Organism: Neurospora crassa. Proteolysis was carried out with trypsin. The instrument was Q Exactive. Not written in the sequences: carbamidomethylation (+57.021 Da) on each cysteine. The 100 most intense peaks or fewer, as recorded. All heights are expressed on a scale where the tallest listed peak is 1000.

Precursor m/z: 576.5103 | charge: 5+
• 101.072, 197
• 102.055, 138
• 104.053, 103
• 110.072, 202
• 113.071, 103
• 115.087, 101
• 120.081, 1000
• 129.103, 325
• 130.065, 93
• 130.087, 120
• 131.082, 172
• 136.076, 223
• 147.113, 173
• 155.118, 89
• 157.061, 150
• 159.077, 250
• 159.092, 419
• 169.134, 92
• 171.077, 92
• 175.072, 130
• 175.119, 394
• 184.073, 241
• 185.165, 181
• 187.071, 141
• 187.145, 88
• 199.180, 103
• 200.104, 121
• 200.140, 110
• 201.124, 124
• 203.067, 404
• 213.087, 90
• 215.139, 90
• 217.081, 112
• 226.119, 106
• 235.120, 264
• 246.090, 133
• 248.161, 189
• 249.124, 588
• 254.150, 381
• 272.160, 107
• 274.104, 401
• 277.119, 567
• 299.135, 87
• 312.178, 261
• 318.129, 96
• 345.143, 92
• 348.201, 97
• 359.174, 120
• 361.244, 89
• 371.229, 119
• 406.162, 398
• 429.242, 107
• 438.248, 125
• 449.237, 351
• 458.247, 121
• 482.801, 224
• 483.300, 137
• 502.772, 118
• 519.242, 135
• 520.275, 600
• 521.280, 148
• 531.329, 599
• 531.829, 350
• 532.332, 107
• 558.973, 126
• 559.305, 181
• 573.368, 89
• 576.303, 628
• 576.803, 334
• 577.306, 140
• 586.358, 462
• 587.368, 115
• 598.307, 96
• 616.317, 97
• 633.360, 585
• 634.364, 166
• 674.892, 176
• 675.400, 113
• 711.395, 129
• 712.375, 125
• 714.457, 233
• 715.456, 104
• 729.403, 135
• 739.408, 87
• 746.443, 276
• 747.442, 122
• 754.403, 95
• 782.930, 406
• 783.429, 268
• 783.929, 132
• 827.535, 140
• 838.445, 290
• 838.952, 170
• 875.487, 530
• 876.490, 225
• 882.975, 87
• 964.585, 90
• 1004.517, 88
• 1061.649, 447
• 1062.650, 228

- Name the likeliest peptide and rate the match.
  1. GTIVMNLLSDAAQSETWPHIKPQITK (confidence 99%)

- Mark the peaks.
  - 101.072: Q immonium
- 102.055: E immonium
- 104.053: M immonium
- 110.072: H immonium
- 129.103: y1-H2O
- 130.087: y1-NH3
- 131.082: a2
- 147.113: y1
- 159.077: b2
- 159.092: W immonium
- 248.161: y2
- 254.150: b3-H2O
- 272.160: b3
- 274.104: SDA internal
- 318.129: SET internal
- 345.143: QSE internal
- 348.201: PHI internal
- 359.174: MNL internal
- 361.244: y3
- 371.229: b4
- 458.247: IVMN internal
- 482.801: y8++
- 483.300: y8++ 13C
- 531.329: y9++
- 531.829: y9++ 13C
- 532.332: y9++ 13C2
- 586.358: y5
- 598.307: b6-H2O
- 616.317: b6
- 674.892: y11++
- 675.400: y11++ 13C
- 711.395: b7-H2O
- 712.375: b7-NH3
- 714.457: y6
- 715.456: y6 13C
- 729.403: b7
- 739.408: y12++
- 782.930: y13++
- 783.429: y13++ 13C
- 783.929: y13++ 13C2
- 827.535: y7
- 838.445: y14-NH3++
- 838.952: y14-NH3++ 13C
- 964.585: y8
- 1061.649: y9
- 1062.650: y9 13C

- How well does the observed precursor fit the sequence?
  Against the calculated m/z of 576.5084, the error is +3.2 ppm.

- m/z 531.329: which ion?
  Ion y9++ is the peak at m/z 531.329: the last 9 residues (PHIKPQITK), charge 2+.

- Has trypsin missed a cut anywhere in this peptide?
  None present.